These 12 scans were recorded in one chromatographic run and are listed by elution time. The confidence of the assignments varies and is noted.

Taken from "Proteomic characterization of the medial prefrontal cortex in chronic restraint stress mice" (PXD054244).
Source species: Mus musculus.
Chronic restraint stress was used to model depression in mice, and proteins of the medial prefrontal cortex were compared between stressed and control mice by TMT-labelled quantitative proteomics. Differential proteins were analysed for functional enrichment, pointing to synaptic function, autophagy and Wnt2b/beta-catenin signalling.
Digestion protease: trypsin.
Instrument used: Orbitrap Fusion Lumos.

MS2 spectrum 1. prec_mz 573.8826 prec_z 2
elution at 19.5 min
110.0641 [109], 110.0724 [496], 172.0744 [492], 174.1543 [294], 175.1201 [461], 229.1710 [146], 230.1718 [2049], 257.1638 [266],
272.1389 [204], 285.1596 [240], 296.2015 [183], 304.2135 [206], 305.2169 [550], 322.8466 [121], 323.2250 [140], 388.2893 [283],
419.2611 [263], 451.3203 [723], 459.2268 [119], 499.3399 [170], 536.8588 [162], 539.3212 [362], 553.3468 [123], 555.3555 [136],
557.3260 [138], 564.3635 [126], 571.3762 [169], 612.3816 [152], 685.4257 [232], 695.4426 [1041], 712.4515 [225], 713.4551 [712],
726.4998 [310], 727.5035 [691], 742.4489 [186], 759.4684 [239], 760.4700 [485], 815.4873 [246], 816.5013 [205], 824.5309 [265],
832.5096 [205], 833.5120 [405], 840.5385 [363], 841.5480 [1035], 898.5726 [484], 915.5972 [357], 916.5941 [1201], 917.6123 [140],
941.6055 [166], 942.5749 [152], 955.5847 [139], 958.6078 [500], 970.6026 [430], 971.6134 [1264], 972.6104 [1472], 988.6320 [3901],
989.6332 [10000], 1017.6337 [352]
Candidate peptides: no confident match

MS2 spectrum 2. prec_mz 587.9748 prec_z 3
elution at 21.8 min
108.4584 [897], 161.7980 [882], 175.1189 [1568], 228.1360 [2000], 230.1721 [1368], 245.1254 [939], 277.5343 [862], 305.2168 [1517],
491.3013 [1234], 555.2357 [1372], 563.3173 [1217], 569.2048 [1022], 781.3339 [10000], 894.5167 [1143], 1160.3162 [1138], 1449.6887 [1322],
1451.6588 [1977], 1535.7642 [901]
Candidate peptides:
#1 [TMTpro]-EK[TMTpro]DPEGC[Carbamidomethyl]YR - 60%
#2 something unlisted - 40%
Assigned peaks:
108.4584 [897] (unassigned), 161.7980 [882] (unassigned), 175.1189 [1568] (y1+), 228.1360 [2000] (unassigned), 230.1721 [1368] (unassigned), 245.1254 [939] (unassigned), 277.5343 [862] (unassigned), 305.2168 [1517] (tag ion),
491.3013 [1234] (b3++), 555.2357 [1372] (y4+), 563.3173 [1217] (unassigned), 569.2048 [1022] (unassigned), 781.3339 [10000] (y6+), 894.5167 [1143] (unassigned), 1160.3162 [1138] (unassigned), 1449.6887 [1322] (unassigned),
1451.6588 [1977] (unassigned), 1535.7642 [901] (unassigned)

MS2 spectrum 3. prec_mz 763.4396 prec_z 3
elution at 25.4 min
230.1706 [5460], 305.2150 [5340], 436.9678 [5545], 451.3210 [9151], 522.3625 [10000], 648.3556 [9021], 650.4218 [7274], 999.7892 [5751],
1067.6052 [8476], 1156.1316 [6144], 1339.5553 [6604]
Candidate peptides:
#1 [TMTpro]-QK[TMTpro]AEDDETLQAK[TMTpro] - 90%
Modifications: a TMTpro tag on the N-terminus, a TMTpro tag on K2 and a TMTpro tag on K12 | Error: +5.6 ppm | Bonds covered: 4 of 11 | Source protein: Treacle protein (Tcof1, O08784)
Assigned peaks:
230.1706 [5460] (unassigned), 305.2150 [5340] (tag ion), 436.9678 [5545] (unassigned), 451.3210 [9151] (y1+), 522.3625 [10000] (y2+), 648.3556 [9021] (b6++), 650.4218 [7274] (y3+), 999.7892 [5751] (unassigned),
1067.6052 [8476] (unassigned), 1156.1316 [6144] (unassigned), 1339.5553 [6604] (unassigned)

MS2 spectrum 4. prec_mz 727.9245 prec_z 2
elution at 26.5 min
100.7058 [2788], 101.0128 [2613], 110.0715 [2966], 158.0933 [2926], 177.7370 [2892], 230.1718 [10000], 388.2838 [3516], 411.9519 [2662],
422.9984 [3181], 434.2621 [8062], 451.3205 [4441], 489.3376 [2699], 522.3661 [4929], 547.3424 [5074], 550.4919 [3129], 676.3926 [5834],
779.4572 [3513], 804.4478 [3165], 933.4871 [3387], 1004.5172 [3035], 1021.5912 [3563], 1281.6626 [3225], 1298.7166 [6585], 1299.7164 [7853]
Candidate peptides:
#1 [TMTpro]-ELEQEAK[TMTpro] - 85%
#2 something unlisted - 15%
Modifications: a TMTpro tag on the N-terminus and a TMTpro tag on K7 | Error: +4.9 ppm | Bonds covered: 6 of 6
Assigned peaks:
100.7058 [2788] (unassigned), 101.0128 [2613] (unassigned), 110.0715 [2966] (unassigned), 158.0933 [2926] (unassigned), 177.7370 [2892] (unassigned), 230.1718 [10000] (unassigned), 388.2838 [3516] (unassigned), 411.9519 [2662] (unassigned),
422.9984 [3181] (unassigned), 434.2621 [8062] (b1+), 451.3205 [4441] (y1+), 489.3376 [2699] (unassigned), 522.3661 [4929] (y2+), 547.3424 [5074] (b2+), 550.4919 [3129] (unassigned), 676.3926 [5834] (b3+),
779.4572 [3513] (y4+), 804.4478 [3165] (b4+), 933.4871 [3387] (b5+), 1004.5172 [3035] (b6+), 1021.5912 [3563] (y6+), 1281.6626 [3225] (unassigned), 1298.7166 [6585] (unassigned), 1299.7164 [7853] (unassigned)

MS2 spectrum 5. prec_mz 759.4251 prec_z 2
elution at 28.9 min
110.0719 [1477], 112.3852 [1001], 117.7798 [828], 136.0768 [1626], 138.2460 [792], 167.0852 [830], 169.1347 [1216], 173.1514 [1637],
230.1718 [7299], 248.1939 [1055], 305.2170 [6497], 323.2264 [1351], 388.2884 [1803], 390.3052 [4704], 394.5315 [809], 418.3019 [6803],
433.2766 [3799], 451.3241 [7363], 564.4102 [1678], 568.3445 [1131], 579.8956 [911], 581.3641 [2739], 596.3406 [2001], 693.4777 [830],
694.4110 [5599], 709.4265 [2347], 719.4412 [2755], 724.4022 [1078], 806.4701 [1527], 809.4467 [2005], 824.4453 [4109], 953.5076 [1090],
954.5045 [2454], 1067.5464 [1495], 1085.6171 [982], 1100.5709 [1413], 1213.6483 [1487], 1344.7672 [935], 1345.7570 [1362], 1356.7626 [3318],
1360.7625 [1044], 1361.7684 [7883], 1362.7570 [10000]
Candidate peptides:
#1 [TMTpro]-LYQDGGEK[TMTpro] - 55%
#2 something unlisted - 45%
Assigned peaks:
110.0719 [1477] (unassigned), 112.3852 [1001] (unassigned), 117.7798 [828] (unassigned), 136.0768 [1626] (immonium Y), 138.2460 [792] (unassigned), 167.0852 [830] (unassigned), 169.1347 [1216] (unassigned), 173.1514 [1637] (unassigned),
230.1718 [7299] (unassigned), 248.1939 [1055] (unassigned), 305.2170 [6497] (tag ion), 323.2264 [1351] (unassigned), 388.2884 [1803] (unassigned), 390.3052 [4704] (a1+), 394.5315 [809] (unassigned), 418.3019 [6803] (b1+),
433.2766 [3799] (unassigned), 451.3241 [7363] (y1+), 564.4102 [1678] (unassigned), 568.3445 [1131] (unassigned), 579.8956 [911] (unassigned), 581.3641 [2739] (b2+), 596.3406 [2001] (unassigned), 693.4777 [830] (unassigned),
694.4110 [5599] (y4+), 709.4265 [2347] (b3+), 719.4412 [2755] (unassigned), 724.4022 [1078] (unassigned), 806.4701 [1527] (unassigned), 809.4467 [2005] (y5+), 824.4453 [4109] (b4+), 953.5076 [1090] (unassigned),
954.5045 [2454] (unassigned), 1067.5464 [1495] (b7+), 1085.6171 [982] (unassigned), 1100.5709 [1413] (y7+), 1213.6483 [1487] (unassigned), 1344.7672 [935] (unassigned), 1345.7570 [1362] (unassigned), 1356.7626 [3318] (unassigned),
1360.7625 [1044] (unassigned), 1361.7684 [7883] (unassigned), 1362.7570 [10000] (unassigned)

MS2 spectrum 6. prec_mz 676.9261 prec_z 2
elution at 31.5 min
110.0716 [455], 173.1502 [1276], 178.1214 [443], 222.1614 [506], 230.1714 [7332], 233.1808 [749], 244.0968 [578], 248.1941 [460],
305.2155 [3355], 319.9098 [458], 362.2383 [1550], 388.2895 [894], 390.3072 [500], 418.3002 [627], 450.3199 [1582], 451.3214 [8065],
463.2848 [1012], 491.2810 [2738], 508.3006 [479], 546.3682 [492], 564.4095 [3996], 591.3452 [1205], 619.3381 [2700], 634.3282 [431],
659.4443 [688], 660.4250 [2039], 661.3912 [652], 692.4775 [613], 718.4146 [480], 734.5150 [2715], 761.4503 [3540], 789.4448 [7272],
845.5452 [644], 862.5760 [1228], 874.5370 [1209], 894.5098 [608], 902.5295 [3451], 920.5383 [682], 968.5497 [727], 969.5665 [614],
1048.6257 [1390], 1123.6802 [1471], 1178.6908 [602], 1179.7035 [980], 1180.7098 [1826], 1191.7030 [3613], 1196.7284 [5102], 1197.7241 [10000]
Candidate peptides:
#1 [TMTpro]-GEQGLLK[TMTpro] - 50%
#2 something unlisted - 50%
Assigned peaks:
110.0716 [455] (unassigned), 173.1502 [1276] (unassigned), 178.1214 [443] (unassigned), 222.1614 [506] (unassigned), 230.1714 [7332] (unassigned), 233.1808 [749] (unassigned), 244.0968 [578] (unassigned), 248.1941 [460] (unassigned),
305.2155 [3355] (tag ion), 319.9098 [458] (unassigned), 362.2383 [1550] (b1+), 388.2895 [894] (unassigned), 390.3072 [500] (unassigned), 418.3002 [627] (unassigned), 450.3199 [1582] (unassigned), 451.3214 [8065] (y1+),
463.2848 [1012] (a2+), 491.2810 [2738] (b2+), 508.3006 [479] (unassigned), 546.3682 [492] (unassigned), 564.4095 [3996] (y2+), 591.3452 [1205] (a3+), 619.3381 [2700] (b3+), 634.3282 [431] (unassigned),
659.4443 [688] (unassigned), 660.4250 [2039] (unassigned), 661.3912 [652] (unassigned), 692.4775 [613] (unassigned), 718.4146 [480] (unassigned), 734.5150 [2715] (y4+), 761.4503 [3540] (a5+), 789.4448 [7272] (b5+),
845.5452 [644] (y5-NH3+), 862.5760 [1228] (y5+), 874.5370 [1209] (a6+), 894.5098 [608] (unassigned), 902.5295 [3451] (b6+), 920.5383 [682] (unassigned), 968.5497 [727] (unassigned), 969.5665 [614] (unassigned),
1048.6257 [1390] (unassigned), 1123.6802 [1471] (unassigned), 1178.6908 [602] (unassigned), 1179.7035 [980] (unassigned), 1180.7098 [1826] (unassigned), 1191.7030 [3613] (unassigned), 1196.7284 [5102] (unassigned), 1197.7241 [10000] (unassigned)

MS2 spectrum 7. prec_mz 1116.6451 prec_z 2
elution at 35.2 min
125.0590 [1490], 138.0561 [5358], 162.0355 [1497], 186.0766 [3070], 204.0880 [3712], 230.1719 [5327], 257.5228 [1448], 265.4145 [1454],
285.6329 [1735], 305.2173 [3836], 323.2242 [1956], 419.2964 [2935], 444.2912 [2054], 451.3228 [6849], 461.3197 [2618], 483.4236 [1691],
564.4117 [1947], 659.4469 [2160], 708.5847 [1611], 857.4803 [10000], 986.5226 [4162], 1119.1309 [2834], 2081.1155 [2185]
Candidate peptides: unassigned

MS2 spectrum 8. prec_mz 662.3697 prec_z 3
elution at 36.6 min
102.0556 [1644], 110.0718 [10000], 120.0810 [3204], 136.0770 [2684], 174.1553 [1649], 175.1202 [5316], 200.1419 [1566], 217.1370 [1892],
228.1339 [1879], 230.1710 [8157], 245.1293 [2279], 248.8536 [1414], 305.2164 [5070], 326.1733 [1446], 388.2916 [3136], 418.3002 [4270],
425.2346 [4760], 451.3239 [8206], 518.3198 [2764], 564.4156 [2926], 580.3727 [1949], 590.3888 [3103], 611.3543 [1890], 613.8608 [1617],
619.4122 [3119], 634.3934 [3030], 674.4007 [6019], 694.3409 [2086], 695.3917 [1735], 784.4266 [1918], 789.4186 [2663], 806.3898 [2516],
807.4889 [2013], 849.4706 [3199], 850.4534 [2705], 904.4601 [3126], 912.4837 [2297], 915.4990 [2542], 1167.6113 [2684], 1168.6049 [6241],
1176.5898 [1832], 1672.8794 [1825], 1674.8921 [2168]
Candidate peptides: unidentified

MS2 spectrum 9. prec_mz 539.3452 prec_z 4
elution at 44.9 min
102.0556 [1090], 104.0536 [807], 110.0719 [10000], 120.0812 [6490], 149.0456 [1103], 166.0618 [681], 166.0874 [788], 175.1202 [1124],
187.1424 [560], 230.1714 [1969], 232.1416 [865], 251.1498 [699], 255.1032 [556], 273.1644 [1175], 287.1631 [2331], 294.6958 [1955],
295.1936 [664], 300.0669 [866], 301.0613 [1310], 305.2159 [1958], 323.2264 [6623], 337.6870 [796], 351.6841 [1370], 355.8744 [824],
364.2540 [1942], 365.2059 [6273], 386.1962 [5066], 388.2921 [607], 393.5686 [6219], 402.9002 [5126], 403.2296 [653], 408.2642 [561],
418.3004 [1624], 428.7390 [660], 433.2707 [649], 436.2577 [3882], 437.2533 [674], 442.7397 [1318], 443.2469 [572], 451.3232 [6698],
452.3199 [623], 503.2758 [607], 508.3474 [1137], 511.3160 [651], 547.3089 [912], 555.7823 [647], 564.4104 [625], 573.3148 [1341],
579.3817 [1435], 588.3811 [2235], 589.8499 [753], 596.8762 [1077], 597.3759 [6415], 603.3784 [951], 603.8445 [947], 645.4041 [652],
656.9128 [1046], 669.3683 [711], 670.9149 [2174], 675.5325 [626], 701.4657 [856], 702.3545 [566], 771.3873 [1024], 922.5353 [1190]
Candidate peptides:
#1 [TMTpro]-LK[TMTpro]IDDFILHK[TMTpro] - 80%
#2 something unlisted - 20%
Assigned peaks:
102.0556 [1090] (unassigned), 104.0536 [807] (unassigned), 110.0719 [10000] (immonium H), 120.0812 [6490] (immonium F), 149.0456 [1103] (unassigned), 166.0618 [681] (unassigned), 166.0874 [788] (unassigned), 175.1202 [1124] (unassigned),
187.1424 [560] (unassigned), 230.1714 [1969] (unassigned), 232.1416 [865] (unassigned), 251.1498 [699] (unassigned), 255.1032 [556] (unassigned), 273.1644 [1175] (unassigned), 287.1631 [2331] (unassigned), 294.6958 [1955] (y2++),
295.1936 [664] (unassigned), 300.0669 [866] (unassigned), 301.0613 [1310] (unassigned), 305.2159 [1958] (tag ion), 323.2264 [6623] (unassigned), 337.6870 [796] (unassigned), 351.6841 [1370] (unassigned), 355.8744 [824] (unassigned),
364.2540 [1942] (unassigned), 365.2059 [6273] (unassigned), 386.1962 [5066] (unassigned), 388.2921 [607] (unassigned), 393.5686 [6219] (unassigned), 402.9002 [5126] (unassigned), 403.2296 [653] (unassigned), 408.2642 [561] (unassigned),
418.3004 [1624] (b1+), 428.7390 [660] (unassigned), 433.2707 [649] (unassigned), 436.2577 [3882] (unassigned), 437.2533 [674] (unassigned), 442.7397 [1318] (unassigned), 443.2469 [572] (unassigned), 451.3232 [6698] (y1+),
452.3199 [623] (unassigned), 503.2758 [607] (unassigned), 508.3474 [1137] (unassigned), 511.3160 [651] (unassigned), 547.3089 [912] (unassigned), 555.7823 [647] (unassigned), 564.4104 [625] (unassigned), 573.3148 [1341] (unassigned),
579.3817 [1435] (unassigned), 588.3811 [2235] (y2+), 589.8499 [753] (unassigned), 596.8762 [1077] (unassigned), 597.3759 [6415] (b5++), 603.3784 [951] (unassigned), 603.8445 [947] (unassigned), 645.4041 [652] (unassigned),
656.9128 [1046] (unassigned), 669.3683 [711] (unassigned), 670.9149 [2174] (b6++), 675.5325 [626] (unassigned), 701.4657 [856] (y3+), 702.3545 [566] (unassigned), 771.3873 [1024] (unassigned), 922.5353 [1190] (unassigned)

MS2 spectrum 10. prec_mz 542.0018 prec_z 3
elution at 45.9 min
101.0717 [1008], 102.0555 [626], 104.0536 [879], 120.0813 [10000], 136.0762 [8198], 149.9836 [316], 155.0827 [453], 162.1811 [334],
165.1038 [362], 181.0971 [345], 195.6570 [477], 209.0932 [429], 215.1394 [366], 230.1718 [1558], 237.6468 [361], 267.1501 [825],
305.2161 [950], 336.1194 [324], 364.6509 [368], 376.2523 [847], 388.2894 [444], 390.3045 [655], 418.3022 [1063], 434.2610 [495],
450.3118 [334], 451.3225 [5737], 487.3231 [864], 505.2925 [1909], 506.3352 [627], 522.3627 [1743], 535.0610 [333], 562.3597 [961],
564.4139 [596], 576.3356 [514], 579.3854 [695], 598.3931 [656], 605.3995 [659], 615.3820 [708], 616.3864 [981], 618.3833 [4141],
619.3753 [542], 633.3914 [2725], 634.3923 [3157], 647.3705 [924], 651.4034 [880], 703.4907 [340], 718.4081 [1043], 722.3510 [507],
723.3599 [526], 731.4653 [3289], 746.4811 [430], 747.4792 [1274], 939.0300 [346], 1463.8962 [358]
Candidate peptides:
#1 [TMTpro]-AELLLEEAK[TMTpro] - 95%
Modifications: a TMTpro tag on the N-terminus and a TMTpro tag on K9 | Error: +5.9 ppm | Bonds covered: 7 of 8 | Source protein: Laminin subunit beta-1 (Lamb1, P02469)
Assigned peaks:
101.0717 [1008] (unassigned), 102.0555 [626] (immonium E), 104.0536 [879] (unassigned), 120.0813 [10000] (unassigned), 136.0762 [8198] (unassigned), 149.9836 [316] (unassigned), 155.0827 [453] (unassigned), 162.1811 [334] (unassigned),
165.1038 [362] (unassigned), 181.0971 [345] (unassigned), 195.6570 [477] (unassigned), 209.0932 [429] (unassigned), 215.1394 [366] (unassigned), 230.1718 [1558] (unassigned), 237.6468 [361] (unassigned), 267.1501 [825] (unassigned),
305.2161 [950] (tag ion), 336.1194 [324] (unassigned), 364.6509 [368] (unassigned), 376.2523 [847] (b1+), 388.2894 [444] (unassigned), 390.3045 [655] (unassigned), 418.3022 [1063] (unassigned), 434.2610 [495] (unassigned),
450.3118 [334] (unassigned), 451.3225 [5737] (y1+), 487.3231 [864] (unassigned), 505.2925 [1909] (b2+), 506.3352 [627] (unassigned), 522.3627 [1743] (y2+), 535.0610 [333] (unassigned), 562.3597 [961] (unassigned),
564.4139 [596] (unassigned), 576.3356 [514] (unassigned), 579.3854 [695] (unassigned), 598.3931 [656] (unassigned), 605.3995 [659] (unassigned), 615.3820 [708] (unassigned), 616.3864 [981] (unassigned), 618.3833 [4141] (b3+),
619.3753 [542] (unassigned), 633.3914 [2725] (y3-H2O+), 634.3923 [3157] (unassigned), 647.3705 [924] (unassigned), 651.4034 [880] (y3+), 703.4907 [340] (unassigned), 718.4081 [1043] (unassigned), 722.3510 [507] (unassigned),
723.3599 [526] (unassigned), 731.4653 [3289] (b4+), 746.4811 [430] (unassigned), 747.4792 [1274] (unassigned), 939.0300 [346] (unassigned), 1463.8962 [358] (unassigned)

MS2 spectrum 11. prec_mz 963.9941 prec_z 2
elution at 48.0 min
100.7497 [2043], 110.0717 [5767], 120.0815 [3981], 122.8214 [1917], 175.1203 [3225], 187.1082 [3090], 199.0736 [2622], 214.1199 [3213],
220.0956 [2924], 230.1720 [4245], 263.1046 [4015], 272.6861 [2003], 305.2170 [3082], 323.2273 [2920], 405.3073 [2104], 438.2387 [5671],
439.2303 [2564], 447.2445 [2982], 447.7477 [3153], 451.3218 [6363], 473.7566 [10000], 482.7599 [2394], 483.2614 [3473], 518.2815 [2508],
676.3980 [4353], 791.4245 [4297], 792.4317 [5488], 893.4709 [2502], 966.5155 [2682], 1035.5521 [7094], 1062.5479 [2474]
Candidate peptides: not identified

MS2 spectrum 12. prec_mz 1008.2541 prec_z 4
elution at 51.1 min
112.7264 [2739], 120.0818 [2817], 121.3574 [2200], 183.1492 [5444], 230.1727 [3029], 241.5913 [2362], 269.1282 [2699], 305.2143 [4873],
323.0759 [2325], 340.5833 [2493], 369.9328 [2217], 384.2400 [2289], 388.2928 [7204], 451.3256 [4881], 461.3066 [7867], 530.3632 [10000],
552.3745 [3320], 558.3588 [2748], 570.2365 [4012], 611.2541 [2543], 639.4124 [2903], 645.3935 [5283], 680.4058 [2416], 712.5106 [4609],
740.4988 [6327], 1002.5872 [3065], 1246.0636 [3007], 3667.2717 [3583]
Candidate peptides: none found